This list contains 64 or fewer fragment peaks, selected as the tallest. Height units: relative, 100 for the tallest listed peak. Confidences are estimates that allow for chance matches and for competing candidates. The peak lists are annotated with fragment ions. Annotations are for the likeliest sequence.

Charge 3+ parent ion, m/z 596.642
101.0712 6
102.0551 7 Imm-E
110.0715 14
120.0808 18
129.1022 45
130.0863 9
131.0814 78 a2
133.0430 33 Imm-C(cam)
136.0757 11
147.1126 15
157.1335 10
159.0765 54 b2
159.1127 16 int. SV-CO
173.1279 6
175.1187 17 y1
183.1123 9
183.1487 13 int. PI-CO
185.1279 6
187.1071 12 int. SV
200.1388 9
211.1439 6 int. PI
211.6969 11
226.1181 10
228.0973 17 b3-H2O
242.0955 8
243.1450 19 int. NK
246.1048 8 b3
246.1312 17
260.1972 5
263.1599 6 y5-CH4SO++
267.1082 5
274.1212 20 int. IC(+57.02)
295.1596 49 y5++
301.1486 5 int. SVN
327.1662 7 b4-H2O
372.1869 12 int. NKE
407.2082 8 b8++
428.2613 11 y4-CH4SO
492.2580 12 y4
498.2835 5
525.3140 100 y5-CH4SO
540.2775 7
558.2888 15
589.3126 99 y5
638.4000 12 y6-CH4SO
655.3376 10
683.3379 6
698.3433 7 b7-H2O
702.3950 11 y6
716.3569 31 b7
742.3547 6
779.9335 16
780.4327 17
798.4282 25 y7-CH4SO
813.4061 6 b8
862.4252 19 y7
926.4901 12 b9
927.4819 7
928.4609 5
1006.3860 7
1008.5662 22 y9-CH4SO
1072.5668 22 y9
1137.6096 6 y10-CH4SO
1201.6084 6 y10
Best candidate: SASVNKEPIC(+57.02)LPGIM(+15.99)R - 0.99
Modifications: carbamidomethylation on C10 and oxidation on M15; Formula: C75H130N22O24S2; Calculated monoisotopic mass: 1786.9070 Da; Explained intensity: 71%; Bond coverage: 10 of 15; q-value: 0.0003; Protein: LIM domain only 7 (Lmo7, A0AAQ4VMW3); Residues: 1528-1543; Taxon: Mus musculus; Residues the ladder does not order: S1-A2, V4-K6, G13-M15

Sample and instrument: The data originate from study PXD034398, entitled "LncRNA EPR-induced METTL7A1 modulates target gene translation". Sample species: Mus musculus. Enzymatic digestion was performed using trypsin. Data acquired on Q Exactive.